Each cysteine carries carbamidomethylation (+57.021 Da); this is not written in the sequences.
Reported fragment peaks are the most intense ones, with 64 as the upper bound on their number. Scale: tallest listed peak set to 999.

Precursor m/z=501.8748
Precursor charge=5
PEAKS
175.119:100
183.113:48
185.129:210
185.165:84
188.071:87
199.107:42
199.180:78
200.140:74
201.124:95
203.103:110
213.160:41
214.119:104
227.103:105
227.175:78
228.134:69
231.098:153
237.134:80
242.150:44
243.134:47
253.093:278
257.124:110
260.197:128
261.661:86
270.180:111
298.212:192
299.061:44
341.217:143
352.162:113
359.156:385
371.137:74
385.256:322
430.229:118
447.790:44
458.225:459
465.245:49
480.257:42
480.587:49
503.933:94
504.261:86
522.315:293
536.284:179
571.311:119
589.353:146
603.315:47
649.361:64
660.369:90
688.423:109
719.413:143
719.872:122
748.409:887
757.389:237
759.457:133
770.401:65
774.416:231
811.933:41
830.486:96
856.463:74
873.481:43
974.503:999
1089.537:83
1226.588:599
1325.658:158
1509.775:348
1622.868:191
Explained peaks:
ion	m/z
y8	974.503
y6	748.409
y10	1226.588
b4	458.225
b3	359.156
y13	1509.775
y3	385.256
y4	522.315
int HD	253.093
int AL	185.129
int ALL	298.212
y14	1622.868
y11	1325.658
b2	231.098
int QVI	341.217
y12^2	719.872
b5	571.311
y7-H2O^2	430.229
int VHD	352.162
a2	203.103
int PE	227.103
y1	175.119
y13^3	503.933
y4^2	261.661
int VI-CO	185.165
y9	1089.537
int VH	237.134
int LL	227.175
int LL-CO	199.180
int QV-CO	200.140
int QV	228.134
b7	770.401
int LVHD	465.245
y12^3 iso1	480.587
int IQ	242.150
int PE-CO	199.107
y12^3	480.257
y14^2	811.933
int VI	213.160
Putative peptide: TEQVIQALLALVHDPEPEHPLR, probability 0.99
Chemical formula: C112H181N31O34
Calculated mass: 2504.3387 Da
Bond coverage: 16 of 21
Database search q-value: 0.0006
From protein: E2 ubiquitin-conjugating enzyme (NEMVEDRAFT_v1g235862, A7SRR4)
Residues: 101-122
Protein's organism: Nematostella vectensis

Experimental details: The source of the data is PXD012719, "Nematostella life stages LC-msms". Species sampled: Nematostella vectensis. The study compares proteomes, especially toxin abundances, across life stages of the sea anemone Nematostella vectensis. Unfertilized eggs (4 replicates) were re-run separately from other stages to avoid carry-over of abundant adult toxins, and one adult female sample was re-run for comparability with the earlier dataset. Enzyme: trypsin. MS instrument: Q Exactive. Note that fragments of known charge are reported as if singly charged.